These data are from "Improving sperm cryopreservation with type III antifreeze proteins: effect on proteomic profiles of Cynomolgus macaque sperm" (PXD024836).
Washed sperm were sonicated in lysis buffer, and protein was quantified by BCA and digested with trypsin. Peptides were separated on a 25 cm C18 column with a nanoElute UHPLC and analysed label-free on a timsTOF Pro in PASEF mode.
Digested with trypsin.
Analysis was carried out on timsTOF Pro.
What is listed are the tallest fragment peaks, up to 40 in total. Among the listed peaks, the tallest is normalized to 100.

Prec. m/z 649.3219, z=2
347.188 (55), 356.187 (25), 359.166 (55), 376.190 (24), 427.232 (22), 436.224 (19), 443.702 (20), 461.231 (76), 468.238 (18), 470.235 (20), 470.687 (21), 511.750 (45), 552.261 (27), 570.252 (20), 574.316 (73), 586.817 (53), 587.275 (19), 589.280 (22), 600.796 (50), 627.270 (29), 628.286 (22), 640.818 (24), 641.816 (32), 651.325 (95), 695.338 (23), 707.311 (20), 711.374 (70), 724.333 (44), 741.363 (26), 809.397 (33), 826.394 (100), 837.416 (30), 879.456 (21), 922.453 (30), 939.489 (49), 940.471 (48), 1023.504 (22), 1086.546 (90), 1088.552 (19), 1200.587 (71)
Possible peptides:
1. PNFLDHINAEK 0.99
Modifications: none
Elemental formula: C58H88N16O18
Precursor error: -13.1 ppm
Bonds covered: 9 of 10
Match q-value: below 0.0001
Measured neutral mass: 1296.629 Da
Stretches of unproven order: E10-K11
Ion assignments: 347.19 -> y3, 356.19 -> y6++, 359.17 -> b3, 436.22 -> internal HINA, 461.23 -> y4, 511.75 -> b9++, 570.25 -> b5-NH3, 574.32 -> y5, 587.28 -> b5, 600.80 -> y10++, 640.82 -> precursor-NH3++, 707.31 -> b6-NH3, 711.37 -> y6, 724.33 -> b6, 826.39 -> y7, 837.42 -> b7, 922.45 -> y8-NH3, 939.49 -> y8, 1086.55 -> y9, 1200.59 -> y10